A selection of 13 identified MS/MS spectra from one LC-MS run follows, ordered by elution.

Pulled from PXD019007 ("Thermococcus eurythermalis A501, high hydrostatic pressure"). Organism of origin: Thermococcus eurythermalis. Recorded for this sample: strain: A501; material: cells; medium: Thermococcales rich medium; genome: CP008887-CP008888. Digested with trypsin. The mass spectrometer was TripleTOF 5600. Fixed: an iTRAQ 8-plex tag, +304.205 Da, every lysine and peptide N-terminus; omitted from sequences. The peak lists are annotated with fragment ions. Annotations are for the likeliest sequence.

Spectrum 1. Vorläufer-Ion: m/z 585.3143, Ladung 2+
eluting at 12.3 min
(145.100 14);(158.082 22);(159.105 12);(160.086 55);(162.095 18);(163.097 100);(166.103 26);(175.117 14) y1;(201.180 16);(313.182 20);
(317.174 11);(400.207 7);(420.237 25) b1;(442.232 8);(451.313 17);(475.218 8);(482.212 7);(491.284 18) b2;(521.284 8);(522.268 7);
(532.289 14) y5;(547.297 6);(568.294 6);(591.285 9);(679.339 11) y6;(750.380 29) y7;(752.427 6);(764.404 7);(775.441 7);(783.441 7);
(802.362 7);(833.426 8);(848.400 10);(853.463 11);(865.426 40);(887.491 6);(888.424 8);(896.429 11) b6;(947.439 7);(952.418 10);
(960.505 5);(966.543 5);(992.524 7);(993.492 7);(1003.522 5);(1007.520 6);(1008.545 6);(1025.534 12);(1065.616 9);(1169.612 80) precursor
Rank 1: DAFSGNVR 0.99
Precursor error: -0.3 ppm
Organism: Thermococcus eurythermalis

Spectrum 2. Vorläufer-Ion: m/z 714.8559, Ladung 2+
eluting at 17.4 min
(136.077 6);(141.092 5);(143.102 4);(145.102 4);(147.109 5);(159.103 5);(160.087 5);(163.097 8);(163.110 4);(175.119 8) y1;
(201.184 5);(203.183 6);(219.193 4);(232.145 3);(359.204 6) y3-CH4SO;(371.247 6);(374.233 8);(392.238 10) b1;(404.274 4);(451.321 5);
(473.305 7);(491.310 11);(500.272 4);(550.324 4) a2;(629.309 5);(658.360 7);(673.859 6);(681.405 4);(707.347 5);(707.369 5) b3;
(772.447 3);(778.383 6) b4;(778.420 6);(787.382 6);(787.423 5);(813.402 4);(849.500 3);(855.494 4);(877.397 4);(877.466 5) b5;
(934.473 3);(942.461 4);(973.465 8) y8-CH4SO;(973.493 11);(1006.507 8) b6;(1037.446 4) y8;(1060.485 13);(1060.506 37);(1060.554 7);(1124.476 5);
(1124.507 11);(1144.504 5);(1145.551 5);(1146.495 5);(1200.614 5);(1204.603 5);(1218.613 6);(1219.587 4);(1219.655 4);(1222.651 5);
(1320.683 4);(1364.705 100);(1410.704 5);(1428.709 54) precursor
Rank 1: SWEAVETM[Oxidation]R 0.90
Precursor error: -3.4 ppm
Organism: Thermococcus eurythermalis

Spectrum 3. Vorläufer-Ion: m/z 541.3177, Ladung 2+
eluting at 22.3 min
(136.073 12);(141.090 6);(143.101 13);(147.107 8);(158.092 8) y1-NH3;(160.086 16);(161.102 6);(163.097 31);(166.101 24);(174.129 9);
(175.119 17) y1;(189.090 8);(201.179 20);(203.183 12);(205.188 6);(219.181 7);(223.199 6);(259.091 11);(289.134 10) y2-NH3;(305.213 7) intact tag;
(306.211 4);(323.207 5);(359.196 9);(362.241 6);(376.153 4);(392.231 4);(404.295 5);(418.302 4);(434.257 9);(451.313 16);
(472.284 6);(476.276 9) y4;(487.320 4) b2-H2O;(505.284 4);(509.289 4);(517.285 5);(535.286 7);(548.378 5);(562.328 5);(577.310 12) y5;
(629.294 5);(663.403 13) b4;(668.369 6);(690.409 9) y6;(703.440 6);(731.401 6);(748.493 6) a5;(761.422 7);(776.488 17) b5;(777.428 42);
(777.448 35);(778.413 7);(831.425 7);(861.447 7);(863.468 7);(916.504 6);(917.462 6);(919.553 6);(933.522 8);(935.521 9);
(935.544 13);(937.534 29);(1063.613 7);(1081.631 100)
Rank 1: SLTGLMR 0.90
Precursor error: -5.5 ppm
Organism: Thermococcus eurythermalis

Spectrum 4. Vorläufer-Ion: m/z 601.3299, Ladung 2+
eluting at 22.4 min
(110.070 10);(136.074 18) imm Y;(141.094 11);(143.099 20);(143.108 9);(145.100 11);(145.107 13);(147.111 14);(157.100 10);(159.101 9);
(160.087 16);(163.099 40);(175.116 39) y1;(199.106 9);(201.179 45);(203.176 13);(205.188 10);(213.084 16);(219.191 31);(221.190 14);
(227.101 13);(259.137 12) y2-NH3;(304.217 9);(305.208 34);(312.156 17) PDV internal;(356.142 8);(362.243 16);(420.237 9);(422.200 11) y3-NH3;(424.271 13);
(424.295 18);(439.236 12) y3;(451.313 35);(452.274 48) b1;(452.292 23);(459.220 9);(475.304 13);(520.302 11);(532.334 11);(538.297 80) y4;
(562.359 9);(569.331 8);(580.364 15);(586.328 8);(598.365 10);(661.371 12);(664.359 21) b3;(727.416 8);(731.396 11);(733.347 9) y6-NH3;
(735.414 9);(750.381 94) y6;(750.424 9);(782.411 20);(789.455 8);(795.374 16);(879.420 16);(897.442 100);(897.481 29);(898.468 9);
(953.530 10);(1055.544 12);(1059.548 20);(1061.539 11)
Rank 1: FPDVYTR 0.95
Precursor error: +0.6 ppm

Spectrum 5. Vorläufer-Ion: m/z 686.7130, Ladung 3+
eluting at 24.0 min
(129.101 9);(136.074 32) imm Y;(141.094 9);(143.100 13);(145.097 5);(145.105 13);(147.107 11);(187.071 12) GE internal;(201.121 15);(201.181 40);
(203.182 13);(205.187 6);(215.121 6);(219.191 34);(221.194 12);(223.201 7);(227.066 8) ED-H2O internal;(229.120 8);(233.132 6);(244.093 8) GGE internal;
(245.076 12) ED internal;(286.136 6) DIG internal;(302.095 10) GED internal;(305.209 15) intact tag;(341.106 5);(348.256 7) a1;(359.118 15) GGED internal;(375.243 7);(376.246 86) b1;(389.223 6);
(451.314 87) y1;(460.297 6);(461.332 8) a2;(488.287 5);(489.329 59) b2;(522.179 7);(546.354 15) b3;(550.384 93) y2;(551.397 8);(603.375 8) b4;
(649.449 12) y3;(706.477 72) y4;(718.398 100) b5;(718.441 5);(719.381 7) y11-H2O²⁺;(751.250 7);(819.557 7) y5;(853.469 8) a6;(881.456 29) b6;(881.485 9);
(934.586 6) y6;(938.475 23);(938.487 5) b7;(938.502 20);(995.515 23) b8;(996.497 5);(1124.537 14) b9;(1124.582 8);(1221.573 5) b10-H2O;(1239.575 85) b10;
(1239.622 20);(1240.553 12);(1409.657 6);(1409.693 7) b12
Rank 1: AIGGDYGGEDIGVVK 0.99
Precursor error: -4.0 ppm
Organism: Thermococcus eurythermalis

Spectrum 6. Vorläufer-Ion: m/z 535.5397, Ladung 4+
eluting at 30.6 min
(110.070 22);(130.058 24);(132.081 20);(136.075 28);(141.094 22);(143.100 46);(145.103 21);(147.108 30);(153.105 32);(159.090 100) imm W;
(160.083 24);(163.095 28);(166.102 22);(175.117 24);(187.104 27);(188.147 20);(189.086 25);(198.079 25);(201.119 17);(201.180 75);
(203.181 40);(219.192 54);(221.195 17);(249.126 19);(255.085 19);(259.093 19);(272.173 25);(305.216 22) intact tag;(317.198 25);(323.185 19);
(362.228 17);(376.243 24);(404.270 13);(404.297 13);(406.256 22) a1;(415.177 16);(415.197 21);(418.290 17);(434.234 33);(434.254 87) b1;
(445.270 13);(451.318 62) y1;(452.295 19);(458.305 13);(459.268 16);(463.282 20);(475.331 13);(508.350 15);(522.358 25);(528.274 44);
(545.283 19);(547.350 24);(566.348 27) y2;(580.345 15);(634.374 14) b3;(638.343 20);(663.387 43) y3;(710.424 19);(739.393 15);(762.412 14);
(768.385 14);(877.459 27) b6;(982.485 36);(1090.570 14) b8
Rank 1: ELSGADVNLSWPDK 0.99
Precursor error: -8.0 ppm
Organism: Thermococcus eurythermalis

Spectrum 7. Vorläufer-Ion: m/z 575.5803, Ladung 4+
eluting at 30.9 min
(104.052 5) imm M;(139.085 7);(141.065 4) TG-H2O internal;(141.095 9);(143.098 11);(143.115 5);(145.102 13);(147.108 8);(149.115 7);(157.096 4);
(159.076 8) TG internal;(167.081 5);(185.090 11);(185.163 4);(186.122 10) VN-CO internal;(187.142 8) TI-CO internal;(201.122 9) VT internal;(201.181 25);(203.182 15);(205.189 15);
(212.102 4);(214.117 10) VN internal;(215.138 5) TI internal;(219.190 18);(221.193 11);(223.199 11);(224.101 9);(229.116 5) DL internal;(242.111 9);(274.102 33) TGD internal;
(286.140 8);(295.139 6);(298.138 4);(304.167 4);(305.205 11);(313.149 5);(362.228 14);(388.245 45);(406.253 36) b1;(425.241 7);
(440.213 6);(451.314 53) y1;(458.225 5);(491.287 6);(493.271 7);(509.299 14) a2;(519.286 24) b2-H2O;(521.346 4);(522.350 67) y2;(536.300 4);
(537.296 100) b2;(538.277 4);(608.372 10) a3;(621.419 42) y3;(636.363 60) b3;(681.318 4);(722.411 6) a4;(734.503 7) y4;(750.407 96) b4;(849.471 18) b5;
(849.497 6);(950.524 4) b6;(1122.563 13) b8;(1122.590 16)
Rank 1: TMVNVTGDLAGTTIVAK 0.99
Precursor error: -6.8 ppm
Organism: Thermococcus eurythermalis

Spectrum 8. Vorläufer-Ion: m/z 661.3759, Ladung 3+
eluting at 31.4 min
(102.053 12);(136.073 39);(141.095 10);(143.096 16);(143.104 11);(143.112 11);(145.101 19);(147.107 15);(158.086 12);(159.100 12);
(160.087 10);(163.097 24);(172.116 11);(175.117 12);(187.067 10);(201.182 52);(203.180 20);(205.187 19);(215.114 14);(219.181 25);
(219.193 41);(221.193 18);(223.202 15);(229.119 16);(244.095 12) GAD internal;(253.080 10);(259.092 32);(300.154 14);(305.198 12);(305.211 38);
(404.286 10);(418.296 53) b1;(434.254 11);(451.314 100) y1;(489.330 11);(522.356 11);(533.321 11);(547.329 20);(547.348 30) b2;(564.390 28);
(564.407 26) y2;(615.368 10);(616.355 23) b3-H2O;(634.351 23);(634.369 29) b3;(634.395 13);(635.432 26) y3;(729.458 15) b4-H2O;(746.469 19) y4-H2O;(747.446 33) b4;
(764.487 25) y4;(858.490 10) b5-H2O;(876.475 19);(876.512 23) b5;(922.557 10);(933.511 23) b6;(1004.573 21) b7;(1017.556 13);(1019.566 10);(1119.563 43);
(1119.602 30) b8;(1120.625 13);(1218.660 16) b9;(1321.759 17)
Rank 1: IESLEGADVEAIK 0.99
Precursor error: -6.8 ppm
Organism: Thermococcus eurythermalis

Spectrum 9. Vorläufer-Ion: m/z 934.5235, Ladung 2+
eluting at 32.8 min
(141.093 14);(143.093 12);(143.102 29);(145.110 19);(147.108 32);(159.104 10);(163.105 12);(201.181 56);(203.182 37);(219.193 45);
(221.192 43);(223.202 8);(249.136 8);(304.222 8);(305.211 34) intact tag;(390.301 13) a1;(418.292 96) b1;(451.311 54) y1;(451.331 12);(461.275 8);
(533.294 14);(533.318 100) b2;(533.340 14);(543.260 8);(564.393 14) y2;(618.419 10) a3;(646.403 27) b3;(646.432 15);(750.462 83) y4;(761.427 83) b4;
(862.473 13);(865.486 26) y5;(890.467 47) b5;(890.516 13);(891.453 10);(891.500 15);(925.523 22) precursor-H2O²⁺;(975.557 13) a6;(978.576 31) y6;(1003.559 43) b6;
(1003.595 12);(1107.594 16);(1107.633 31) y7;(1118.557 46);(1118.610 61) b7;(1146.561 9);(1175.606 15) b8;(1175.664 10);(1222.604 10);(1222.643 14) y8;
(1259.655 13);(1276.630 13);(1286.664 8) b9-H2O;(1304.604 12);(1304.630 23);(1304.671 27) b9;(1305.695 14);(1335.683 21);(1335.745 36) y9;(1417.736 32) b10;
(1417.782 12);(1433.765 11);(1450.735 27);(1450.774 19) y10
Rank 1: LDLDEIDGELK 0.99
Precursor error: -4.0 ppm
Organism: Thermococcus eurythermalis

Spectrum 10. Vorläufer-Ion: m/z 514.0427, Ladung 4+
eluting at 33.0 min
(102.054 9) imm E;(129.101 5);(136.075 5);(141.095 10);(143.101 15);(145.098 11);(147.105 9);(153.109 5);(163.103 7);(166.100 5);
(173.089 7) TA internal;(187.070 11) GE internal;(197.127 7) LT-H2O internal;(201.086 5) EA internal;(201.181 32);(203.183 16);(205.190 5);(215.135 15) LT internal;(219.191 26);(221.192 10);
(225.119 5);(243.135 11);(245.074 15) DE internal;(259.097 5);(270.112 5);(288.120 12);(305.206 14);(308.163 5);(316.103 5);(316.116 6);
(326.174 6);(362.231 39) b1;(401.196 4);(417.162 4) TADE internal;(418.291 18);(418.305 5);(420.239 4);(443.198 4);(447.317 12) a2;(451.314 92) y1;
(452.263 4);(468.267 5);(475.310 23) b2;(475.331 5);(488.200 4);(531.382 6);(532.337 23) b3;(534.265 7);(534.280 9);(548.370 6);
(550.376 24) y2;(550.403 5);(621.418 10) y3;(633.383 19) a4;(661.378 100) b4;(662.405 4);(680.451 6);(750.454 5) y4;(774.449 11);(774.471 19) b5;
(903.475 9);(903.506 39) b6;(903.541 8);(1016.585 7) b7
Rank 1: GLGEIELTADEAVK 0.99
Precursor error: -7.2 ppm
Organism: Thermococcus eurythermalis

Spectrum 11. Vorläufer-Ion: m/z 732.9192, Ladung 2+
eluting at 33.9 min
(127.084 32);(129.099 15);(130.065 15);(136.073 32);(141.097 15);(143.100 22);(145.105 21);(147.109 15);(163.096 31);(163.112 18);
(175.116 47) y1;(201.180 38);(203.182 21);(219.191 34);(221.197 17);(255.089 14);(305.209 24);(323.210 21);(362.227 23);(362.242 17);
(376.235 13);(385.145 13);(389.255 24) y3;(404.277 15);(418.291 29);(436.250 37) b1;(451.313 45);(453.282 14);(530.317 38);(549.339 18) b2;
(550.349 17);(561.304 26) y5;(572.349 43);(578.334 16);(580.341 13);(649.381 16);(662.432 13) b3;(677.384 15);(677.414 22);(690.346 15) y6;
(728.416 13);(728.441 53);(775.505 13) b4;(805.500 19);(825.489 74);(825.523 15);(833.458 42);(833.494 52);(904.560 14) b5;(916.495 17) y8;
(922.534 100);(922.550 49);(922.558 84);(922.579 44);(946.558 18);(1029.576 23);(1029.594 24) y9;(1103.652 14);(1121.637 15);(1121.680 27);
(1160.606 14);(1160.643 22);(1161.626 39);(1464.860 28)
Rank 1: MILIEGDTLR 0.90
Precursor error: -5.9 ppm
Organism: Thermococcus eurythermalis

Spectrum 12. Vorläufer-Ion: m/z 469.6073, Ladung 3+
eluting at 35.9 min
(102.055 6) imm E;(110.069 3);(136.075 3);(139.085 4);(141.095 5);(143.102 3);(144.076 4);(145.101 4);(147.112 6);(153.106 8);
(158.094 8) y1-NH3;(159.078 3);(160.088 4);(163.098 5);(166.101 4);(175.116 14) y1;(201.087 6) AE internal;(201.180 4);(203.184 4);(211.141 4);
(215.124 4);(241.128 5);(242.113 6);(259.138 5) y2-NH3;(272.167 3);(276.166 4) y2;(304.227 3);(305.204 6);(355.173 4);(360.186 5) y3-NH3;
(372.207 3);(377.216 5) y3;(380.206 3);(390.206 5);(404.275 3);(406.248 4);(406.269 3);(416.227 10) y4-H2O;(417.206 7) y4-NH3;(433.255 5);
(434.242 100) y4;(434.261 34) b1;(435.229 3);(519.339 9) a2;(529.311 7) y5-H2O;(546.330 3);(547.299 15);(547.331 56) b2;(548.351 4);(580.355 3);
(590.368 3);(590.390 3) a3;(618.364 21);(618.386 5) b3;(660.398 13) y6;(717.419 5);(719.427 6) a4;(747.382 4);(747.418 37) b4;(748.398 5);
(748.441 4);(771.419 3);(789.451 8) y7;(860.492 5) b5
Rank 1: ELAELLGTTR 0.99
Precursor error: -5.9 ppm
Organism: Thermococcus eurythermalis

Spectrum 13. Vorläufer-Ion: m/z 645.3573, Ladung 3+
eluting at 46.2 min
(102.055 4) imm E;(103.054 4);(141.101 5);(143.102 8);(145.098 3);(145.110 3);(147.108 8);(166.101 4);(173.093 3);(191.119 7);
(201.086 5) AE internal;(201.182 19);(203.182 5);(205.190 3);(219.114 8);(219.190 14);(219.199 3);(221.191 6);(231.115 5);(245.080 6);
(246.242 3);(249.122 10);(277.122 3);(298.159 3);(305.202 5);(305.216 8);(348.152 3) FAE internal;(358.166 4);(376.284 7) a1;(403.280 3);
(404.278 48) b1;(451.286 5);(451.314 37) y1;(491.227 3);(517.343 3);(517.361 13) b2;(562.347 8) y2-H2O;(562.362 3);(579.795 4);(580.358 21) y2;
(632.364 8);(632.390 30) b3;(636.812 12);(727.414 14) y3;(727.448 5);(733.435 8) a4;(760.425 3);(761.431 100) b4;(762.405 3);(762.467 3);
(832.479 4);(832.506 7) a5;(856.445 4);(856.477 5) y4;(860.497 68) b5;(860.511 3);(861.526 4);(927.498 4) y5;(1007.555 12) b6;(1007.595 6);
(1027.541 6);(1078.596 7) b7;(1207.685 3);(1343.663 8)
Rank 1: VIDEVFAEFEK 0.99
Precursor error: -8.1 ppm
Organism: Thermococcus eurythermalis